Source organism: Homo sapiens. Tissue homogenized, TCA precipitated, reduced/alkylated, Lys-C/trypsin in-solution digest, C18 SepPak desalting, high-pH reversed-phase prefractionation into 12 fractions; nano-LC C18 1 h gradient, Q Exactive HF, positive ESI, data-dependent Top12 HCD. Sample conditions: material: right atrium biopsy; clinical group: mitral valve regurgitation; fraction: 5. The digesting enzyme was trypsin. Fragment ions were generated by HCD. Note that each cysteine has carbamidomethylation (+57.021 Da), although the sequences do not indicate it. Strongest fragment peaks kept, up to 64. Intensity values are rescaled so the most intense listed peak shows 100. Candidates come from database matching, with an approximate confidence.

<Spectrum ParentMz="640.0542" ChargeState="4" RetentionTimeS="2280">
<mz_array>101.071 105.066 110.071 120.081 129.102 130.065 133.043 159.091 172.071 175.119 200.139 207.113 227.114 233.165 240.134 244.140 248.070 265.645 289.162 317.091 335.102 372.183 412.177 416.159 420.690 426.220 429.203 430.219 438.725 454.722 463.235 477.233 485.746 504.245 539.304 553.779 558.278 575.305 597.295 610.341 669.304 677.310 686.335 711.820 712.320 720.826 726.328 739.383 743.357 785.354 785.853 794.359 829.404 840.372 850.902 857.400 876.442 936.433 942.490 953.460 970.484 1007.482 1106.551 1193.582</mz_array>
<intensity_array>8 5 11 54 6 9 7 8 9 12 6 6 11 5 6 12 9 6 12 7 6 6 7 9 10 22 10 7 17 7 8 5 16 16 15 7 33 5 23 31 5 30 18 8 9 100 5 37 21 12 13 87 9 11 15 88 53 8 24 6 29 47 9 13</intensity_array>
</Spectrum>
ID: SRWQQGNIFSCSVMHEALHNR
Assignment confidence: 99%
Runners-up: nothing close
Modifications: only the fixed ones
Bond coverage: 19 of 20
Protein: Immunoglobulin heavy constant gamma 3 (IGHG3, P01860)
Location: 345-365
Measured neutral mass: 2556.188 Da
Stretches of unproven order: S1-R2
Explained peaks: 101.071 -> imm(Q); 110.071 -> imm(H); 120.081 -> imm(F); 133.043 -> imm(C(cam)); 159.091 -> imm(W); 172.071 -> GN internal; 175.119 -> y1; 227.114 -> b2-NH3; 244.140 -> b2; 248.070 -> SC internal; 289.162 -> y2; 317.091 -> SCS-H2O internal; 335.102 -> SCS internal; 372.183 -> b6^2; 420.690 -> b7-NH3^2; 426.220 -> y3; 429.203 -> b7^2; 430.219 -> b3; 438.725 -> y7^2; 477.233 -> b8-NH3^2; 485.746 -> b8^2; 504.245 -> y8^2; 539.304 -> y4; 553.779 -> y9^2; 558.278 -> b4; 597.295 -> y10^2; 610.341 -> y5; 669.304 -> b5-NH3; 677.310 -> y11^2; 686.335 -> b5; 711.820 -> y12-H2O^2; 712.320 -> y12-H2O^2 13C; 720.826 -> y12^2; 726.328 -> b12^2; 739.383 -> y6; 743.357 -> b6; 785.354 -> y13-H2O^2; 785.853 -> y13-NH3^2; 794.359 -> y13^2; 829.404 -> a7; 840.372 -> b7-NH3; 850.902 -> y14^2; 857.400 -> b7; 876.442 -> y7; 936.433 -> y16^2; 942.490 -> a8; 953.460 -> b8-NH3; 970.484 -> b8; 1007.482 -> y8; 1106.551 -> y9; 1193.582 -> y10